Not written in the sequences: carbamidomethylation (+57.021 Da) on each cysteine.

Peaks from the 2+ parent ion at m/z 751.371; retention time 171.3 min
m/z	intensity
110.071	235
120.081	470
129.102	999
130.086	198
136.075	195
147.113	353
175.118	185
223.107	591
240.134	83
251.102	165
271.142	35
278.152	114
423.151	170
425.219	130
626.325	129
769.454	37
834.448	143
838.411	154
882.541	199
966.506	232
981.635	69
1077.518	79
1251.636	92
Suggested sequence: SYGDIKNLADFMK
Posterior probability: 0.99
Monoisotopic mass: 1500.7283 Da; Intensity explained: 81%; Bond coverage: 7 of 12; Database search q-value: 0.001; Residues the ladder does not order: S1-Y2, G3-D4, N7-D10
Matched peaks:
110.071	235	?
120.081	470	F immonium
129.102	999	y1-H2O
130.086	198	y1-NH3
136.075	195	Y immonium
147.113	353	y1
175.118	185	?
223.107	591	a2
240.134	83	?
251.102	165	b2
271.142	35	?
278.152	114	y2
423.151	170	b4
425.219	130	y3
626.325	129	y11²⁺
769.454	37	?
834.448	143	?
838.411	154	y7
882.541	199	?
966.506	232	y8
981.635	69	?
1077.518	79	b10
1251.636	92	y11

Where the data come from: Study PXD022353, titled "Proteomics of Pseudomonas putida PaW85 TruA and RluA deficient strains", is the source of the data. In terms of species, the sample is from Pseudomonas putida KT2440. Recorded for this sample: strain: PaW85 (KT2440 isogenic); material: whole cells; genotype: truA deletion; medium: M9 glucose + casamino acids; time: mid-log phase. For digestion, trypsin was used. Spectrometer: LTQ Orbitrap XL.